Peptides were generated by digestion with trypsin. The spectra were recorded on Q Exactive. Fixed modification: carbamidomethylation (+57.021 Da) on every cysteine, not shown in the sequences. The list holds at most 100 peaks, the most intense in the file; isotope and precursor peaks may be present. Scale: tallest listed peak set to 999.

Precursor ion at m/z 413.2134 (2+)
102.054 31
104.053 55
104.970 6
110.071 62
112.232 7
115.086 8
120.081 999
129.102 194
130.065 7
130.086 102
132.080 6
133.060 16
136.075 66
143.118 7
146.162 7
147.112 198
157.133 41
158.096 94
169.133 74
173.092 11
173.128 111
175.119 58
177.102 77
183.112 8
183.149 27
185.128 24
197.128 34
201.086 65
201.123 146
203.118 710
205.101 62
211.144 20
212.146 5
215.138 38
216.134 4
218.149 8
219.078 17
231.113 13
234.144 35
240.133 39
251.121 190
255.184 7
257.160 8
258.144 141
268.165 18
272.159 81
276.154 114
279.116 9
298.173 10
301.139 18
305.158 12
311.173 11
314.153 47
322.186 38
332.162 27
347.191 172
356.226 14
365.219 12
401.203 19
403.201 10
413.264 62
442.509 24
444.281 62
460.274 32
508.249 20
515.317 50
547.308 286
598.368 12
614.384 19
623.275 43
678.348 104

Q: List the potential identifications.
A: FMSLAEK (near certain, 99%)

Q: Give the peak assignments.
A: 120.081 is imm F; 547.308 is y5; 147.112 is y1; 129.102 is y1-H2O; 251.121 is a2; 347.191 is y3; 201.123 is internal SL; 258.144 is y2-H2O; 276.154 is y2; 173.128 is internal SL-CO; 678.348 is y6; 130.086 is y1-NH3; 272.159 is internal SLA; 201.086 is internal AE; 104.053 is imm M; 314.153 is internal MSL-H2O; 157.133 is internal LA-CO; 460.274 is y4; 102.054 is imm E; 332.162 is internal MSL; 185.128 is internal LA; 401.203 is internal SLAE; 219.078 is internal MS; 173.092 is internal AE-CO; 403.201 is internal MSLA; 279.116 is b2; 183.112 is internal SL-H2O